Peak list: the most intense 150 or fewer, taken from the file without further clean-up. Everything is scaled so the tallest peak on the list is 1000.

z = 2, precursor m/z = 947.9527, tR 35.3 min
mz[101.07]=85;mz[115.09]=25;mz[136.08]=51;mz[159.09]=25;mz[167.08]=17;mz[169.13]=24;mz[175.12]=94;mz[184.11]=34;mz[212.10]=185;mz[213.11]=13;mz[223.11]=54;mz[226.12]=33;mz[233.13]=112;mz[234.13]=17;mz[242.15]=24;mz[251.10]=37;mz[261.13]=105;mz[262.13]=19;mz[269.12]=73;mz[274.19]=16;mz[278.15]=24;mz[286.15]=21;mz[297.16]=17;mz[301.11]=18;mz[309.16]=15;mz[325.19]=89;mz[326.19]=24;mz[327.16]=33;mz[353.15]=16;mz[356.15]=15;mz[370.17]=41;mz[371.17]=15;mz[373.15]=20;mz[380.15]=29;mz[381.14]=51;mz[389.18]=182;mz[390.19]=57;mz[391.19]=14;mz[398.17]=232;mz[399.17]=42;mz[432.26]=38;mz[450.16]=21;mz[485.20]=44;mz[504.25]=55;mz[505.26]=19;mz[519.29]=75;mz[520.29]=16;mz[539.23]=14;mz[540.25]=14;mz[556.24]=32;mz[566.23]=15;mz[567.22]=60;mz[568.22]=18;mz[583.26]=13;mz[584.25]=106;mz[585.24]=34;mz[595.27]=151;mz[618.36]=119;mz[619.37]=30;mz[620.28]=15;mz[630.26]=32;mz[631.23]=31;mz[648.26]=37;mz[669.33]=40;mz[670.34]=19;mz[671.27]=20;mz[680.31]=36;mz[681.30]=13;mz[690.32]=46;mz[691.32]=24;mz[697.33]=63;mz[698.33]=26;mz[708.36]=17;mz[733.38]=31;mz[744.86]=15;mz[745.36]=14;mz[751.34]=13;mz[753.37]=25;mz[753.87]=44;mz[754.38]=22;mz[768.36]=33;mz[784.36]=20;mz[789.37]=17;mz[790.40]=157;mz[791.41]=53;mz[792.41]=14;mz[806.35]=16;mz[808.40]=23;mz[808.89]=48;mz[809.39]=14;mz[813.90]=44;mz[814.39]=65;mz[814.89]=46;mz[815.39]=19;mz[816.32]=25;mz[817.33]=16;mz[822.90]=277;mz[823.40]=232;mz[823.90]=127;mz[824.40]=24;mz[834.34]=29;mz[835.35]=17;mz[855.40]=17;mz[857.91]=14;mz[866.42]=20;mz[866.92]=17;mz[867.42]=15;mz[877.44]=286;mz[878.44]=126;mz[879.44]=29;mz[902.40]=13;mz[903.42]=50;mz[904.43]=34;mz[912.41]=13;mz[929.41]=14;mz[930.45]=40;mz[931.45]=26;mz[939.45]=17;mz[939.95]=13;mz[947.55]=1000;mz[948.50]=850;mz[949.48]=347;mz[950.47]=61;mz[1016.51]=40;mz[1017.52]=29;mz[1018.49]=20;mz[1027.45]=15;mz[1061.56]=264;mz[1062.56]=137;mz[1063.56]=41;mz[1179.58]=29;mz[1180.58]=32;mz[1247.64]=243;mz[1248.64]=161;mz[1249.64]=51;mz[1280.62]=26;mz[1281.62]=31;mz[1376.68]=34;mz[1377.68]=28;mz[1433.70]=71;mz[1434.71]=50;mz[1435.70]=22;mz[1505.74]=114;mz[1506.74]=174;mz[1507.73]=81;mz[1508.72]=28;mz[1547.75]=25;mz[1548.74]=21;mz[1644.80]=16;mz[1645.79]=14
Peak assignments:
mz,ion
175.12,y1
274.19,y2
432.26,y4
519.29,y5
618.36,y6
733.38,y7
790.40,y8
877.44,y9
1061.56,y11
1247.64,y12
1376.68,y13
1433.70,y14
1547.75,y15
1644.80,y16
822.90,y16++
866.42,y17++
251.10,b2
648.26,b6
834.34,b7
708.36,y14-H2O++
813.90,y16-H2O++
814.39,y16-NH3++
857.91,y17-NH3++
630.26,b6-H2O
631.23,b6-NH3
929.41,b8-H2O
223.11,a2
806.35,a7
184.11,int PN-CO
212.10,int PN
269.12,int PNG
301.11,int NGE
356.15,int SPNG
398.17,int PNGE
584.25,int PNGEW
697.33,int PNGEWI
136.08,Y immonium
159.09,W immonium
213.11,int PN iso1
399.17,int PNGE iso1
520.29,y5 iso1
698.33,int PNGEWI iso1
791.41,y8 iso1
792.41,y8 iso2
814.89,y16-NH3++ iso1
815.39,y16-NH3++ iso2
823.40,y16++ iso1
823.90,y16++ iso2
824.40,y16++ iso3
866.92,y17++ iso1
867.42,y17++ iso2
878.44,y9 iso1
879.44,y9 iso2
1062.56,y11 iso1
1063.56,y11 iso2
1248.64,y12 iso1
1249.64,y12 iso2
1377.68,y13 iso1
1434.71,y14 iso1
1435.70,y14 iso2
1645.79,y16 iso1
Peptide call: YSPNGEWIASGDVSGTVR
Conf.: high
Formula: C82H123N23O29
Intensity explained: 45%
Backbone bonds with an ion: 15 of 17
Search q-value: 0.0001
Precursor neutral mass: 1893.891 Da

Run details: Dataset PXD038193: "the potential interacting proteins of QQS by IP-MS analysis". Sampled organism(s): Arabidopsis thaliana. Experimental condition: material: anthers; time: flower stage 12-15; genotype: QQS overexpression (35S:QQS-GFP); extract: anti-GFP immunoprecipitation. The proteins underwent trypsin digestion. Note that the data were acquired on LTQ with HCD fragmentation.